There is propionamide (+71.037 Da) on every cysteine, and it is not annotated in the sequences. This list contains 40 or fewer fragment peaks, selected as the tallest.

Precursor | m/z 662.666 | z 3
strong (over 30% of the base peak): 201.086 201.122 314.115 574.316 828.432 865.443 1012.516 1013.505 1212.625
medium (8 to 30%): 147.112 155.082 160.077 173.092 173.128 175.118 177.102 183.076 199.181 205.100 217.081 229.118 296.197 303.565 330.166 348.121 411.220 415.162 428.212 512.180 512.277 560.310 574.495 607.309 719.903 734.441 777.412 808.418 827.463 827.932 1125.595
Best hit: EAMTDIISLFGFSPN[Deamidated]SKK
ID confidence: high, 90%
Modified residues: deamidation on N15
Molecular formula: C89H140N20O29S
Matched intensity: 72%
Bonds covered: 11 of 17
Protein: Carnitine O-palmitoyltransferase 1, muscle isoform (CPT1A, A0A3Q1M507)
Position in protein: 756-773
Organism: Bos taurus
Interpreted peaks: y1 +K = 147.112; y5 = 574.316; y7 +FS = 808.418; y8 +G = 865.443; y9 +F = 1012.516; y10 +L = 1125.595; y11 +S = 1212.625; y13^2 +II = 719.903; y14^2 +D = 777.412; y15^2 +T = 827.932; b2 +EA = 201.086; b2-H2O = 183.076; b3-H2O = 314.115; b4-H2O = 415.162; a2 = 173.092; internal IS-CO = 173.128; internal IS = 201.122; internal TD = 217.081; internal DI = 229.118; internal TDI = 330.166; internal MTD = 348.121; internal PN[Deamidated]SK = 428.212; y15^2+i = 828.432

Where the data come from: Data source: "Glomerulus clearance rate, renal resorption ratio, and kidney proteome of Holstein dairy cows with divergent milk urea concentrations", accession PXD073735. Taxonomy: Bos taurus. enzyme=trypsin. Source instrument: Q Exactive HF.